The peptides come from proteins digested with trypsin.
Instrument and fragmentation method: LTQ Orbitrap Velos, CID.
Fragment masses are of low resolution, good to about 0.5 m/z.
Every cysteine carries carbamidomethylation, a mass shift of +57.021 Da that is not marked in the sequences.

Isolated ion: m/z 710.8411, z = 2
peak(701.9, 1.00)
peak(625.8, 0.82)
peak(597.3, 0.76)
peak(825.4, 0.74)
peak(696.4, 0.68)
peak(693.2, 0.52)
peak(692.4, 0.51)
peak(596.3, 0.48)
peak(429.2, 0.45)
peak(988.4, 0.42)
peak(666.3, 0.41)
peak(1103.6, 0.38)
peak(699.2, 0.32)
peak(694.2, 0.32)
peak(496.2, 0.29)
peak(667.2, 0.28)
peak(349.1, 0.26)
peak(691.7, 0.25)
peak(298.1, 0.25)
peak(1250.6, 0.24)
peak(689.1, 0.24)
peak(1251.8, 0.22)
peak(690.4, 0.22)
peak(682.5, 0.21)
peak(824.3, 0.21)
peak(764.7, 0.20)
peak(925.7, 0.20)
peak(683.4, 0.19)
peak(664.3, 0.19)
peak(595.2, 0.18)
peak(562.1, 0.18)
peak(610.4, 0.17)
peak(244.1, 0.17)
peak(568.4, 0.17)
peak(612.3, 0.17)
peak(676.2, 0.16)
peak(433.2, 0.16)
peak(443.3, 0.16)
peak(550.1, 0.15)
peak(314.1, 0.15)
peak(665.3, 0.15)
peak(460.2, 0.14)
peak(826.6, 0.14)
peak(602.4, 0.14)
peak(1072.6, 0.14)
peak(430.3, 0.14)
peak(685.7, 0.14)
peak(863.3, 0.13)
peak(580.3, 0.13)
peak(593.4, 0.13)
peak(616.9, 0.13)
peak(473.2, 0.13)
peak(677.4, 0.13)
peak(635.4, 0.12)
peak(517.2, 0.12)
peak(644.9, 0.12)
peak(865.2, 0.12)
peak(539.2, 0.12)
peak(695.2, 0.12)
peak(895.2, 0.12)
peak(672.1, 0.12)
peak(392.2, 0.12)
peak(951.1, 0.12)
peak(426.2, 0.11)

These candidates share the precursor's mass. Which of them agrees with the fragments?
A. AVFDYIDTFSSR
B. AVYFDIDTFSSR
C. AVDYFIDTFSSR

A, peptide AVFDYIDTFSSR. Match counts for b and y ions: 13 for A, 10 for B and 11 for C.

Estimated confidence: high
Peaks accounted for:
244.1  y2-H2O
349.1  y3
433.2  b4
496.2  y4
596.3  b5
597.3  y5
625.8  y10^2
701.9  precursor-H2O^2
824.3  b7
825.4  y7
988.4  y8
1103.6  y9
1250.6  y10
1251.8  y10 13C